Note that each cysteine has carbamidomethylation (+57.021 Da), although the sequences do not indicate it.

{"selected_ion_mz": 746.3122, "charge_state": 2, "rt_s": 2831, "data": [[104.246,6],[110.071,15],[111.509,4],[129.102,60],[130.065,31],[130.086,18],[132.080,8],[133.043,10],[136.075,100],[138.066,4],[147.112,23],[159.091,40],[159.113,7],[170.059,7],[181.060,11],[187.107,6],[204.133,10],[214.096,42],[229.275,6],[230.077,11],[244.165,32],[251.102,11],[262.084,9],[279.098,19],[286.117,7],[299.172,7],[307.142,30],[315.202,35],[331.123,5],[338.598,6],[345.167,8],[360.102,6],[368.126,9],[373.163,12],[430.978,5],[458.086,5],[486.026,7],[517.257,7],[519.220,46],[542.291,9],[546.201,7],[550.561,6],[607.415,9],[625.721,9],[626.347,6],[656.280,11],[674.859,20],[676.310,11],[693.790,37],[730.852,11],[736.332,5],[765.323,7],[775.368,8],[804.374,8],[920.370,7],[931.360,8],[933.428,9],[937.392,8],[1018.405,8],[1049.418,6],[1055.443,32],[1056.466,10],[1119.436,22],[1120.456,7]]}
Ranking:
* WWTSGAM(+15.99)HPDCK 0.99
Share of listed intensity explained: 32% | Cleavages seen: 7 of 11 | Observed mass: 1490.610 Da
Labelled peaks: imm. H (110.071), y1-18 (129.102), y1-17 (130.086), imm. C(cam) (133.043), y1 (147.112), imm. W (159.091), y2 (307.142), a2 (345.167), b2 (373.163), y4 (519.220), y5 (656.280), y8 (931.360), y9 (1018.405), y10 (1119.436)

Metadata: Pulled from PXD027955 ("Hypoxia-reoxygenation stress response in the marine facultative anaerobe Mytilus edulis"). The sample derives from Mytilus edulis. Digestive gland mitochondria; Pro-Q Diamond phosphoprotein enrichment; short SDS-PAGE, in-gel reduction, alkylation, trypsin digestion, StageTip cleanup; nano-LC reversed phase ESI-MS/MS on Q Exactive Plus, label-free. Sample details: material: digestive gland mitochondria; extract: phosphoprotein enrichment; treatment: normoxic control. Proteolytic enzyme: trypsin.